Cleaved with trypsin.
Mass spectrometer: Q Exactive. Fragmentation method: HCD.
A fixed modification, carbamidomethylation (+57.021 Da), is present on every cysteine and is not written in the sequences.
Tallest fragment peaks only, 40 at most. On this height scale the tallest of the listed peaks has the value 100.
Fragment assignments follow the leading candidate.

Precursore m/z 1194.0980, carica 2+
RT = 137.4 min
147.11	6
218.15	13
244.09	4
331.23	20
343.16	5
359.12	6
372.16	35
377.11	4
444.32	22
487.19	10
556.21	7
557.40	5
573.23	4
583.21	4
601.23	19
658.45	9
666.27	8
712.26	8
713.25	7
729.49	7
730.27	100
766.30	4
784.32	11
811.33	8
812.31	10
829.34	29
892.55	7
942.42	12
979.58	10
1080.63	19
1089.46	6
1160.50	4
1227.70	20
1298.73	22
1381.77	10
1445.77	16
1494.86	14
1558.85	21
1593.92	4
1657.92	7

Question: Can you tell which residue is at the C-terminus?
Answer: K, lysine.

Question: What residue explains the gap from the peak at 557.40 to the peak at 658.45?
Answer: With a residue mass of 101.05, threonine (T) matches the gap of 101.05.

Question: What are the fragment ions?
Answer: 147.11 -> y_1 +K, 218.15 -> y_2 +A, 331.23 -> y_3 +L, 444.32 -> y_4 +I, 557.40 -> y_5 +I, 658.45 -> y_6 +T, 729.49 -> y_7 +A, 892.55 -> y_8 +Y, 979.58 -> y_9 +S, 1080.63 -> y_10 +T, 1227.70 -> y_11 +F, 1298.73 -> y_12 +A, 1445.77 -> y_13 +M(ox), 1558.85 -> y_14 +L, 1657.92 -> y_15 +V, 372.16 -> b_3 +(pyro)-QLM(ox), 487.19 -> b_4 +D, 601.23 -> b_5 +N, 730.27 -> b_6 +E, 829.34 -> b_7 +V, 942.42 -> b_8 +L, 1089.46 -> b_9 +M(ox), 1160.50 -> b_10 +A, 1381.77 -> y_13-CH4SO, 1494.86 -> y_14-CH4SO, 1593.92 -> y_15-CH4SO, 583.21 -> b_5-H2O, 666.27 -> b_6-CH4SO, 712.26 -> b_6-H2O, 713.25 -> b_6-NH3, 811.33 -> b_7-H2O, 812.31 -> b_7-NH3, 573.23 -> a_5, 244.09 -> int. NE, 343.16 -> int. NEV, 359.12 -> int. DNE, 377.11 -> int. M(ox)DN

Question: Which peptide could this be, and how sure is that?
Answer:
* (pyro)-QLM(ox)DNEVLM(ox)AFTSYATIILAK, 99%